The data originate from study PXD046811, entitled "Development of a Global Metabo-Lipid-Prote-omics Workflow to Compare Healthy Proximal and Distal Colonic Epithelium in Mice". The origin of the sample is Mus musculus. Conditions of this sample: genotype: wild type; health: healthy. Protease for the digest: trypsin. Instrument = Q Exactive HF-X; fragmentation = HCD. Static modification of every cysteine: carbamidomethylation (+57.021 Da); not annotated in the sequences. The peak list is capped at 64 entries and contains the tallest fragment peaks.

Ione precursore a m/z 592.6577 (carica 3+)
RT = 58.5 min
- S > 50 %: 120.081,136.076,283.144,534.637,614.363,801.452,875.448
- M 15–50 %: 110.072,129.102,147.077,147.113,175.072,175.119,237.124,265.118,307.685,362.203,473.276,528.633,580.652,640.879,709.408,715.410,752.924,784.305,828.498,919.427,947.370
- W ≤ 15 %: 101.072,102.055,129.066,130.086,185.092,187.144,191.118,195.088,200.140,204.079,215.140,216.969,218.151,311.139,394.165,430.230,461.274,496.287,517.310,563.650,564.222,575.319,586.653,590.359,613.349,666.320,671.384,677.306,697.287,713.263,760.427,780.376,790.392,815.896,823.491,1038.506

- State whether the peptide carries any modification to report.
  No, there is none to report.

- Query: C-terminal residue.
  The residue is arginine (R).

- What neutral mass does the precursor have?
  From (m/z − 1.00728) × 3 we get 1774.951 Da.

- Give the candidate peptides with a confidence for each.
  SSPSHTISRPIPMPIR
Estimated confidence: 99%
Other candidates: none

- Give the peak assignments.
  534.637 (y14+++), 801.452 (y14++), 175.119 (y1), 640.879 (y11++), 110.072 (H immonium), 752.924 (y13++), 147.077 (a2), 709.408 (y12++), 175.072 (b2), 590.359 (y10++), 586.653 (p-H2O+++), 563.650 (y15+++), 613.349 (y5), 823.491 (y7)
Probably co-isolated: GHTACADAYLTPTIQR (3+), giving 195.088 (b2), 517.310 (y4), 614.363 (y5), 713.263 (b7), 715.410 (y6), 784.305 (b8), 828.498 (y7), 947.370 (b9)